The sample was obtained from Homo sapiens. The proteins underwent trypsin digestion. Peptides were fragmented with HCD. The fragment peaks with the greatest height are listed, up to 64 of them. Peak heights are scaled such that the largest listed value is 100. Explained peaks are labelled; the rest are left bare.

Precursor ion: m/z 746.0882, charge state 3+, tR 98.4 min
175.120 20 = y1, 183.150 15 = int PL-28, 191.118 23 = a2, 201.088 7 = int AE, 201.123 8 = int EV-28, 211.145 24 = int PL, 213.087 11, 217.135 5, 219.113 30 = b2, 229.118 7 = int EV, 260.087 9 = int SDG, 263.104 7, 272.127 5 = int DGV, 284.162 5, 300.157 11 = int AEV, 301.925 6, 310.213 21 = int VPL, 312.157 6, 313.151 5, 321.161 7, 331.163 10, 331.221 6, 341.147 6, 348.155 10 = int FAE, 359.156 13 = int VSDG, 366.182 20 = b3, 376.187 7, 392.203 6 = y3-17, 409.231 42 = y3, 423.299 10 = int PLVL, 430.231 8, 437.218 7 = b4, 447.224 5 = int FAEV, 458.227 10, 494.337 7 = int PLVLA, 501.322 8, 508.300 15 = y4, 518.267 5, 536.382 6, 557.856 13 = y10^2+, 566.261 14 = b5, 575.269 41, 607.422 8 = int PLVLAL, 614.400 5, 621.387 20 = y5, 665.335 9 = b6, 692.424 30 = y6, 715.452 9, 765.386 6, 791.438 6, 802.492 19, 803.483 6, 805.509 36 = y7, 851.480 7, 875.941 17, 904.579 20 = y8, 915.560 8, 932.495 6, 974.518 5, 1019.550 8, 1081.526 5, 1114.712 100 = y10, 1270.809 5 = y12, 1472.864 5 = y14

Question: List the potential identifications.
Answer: AFFAEVVSDGVPLVLALVPHR
Est. probability: 99%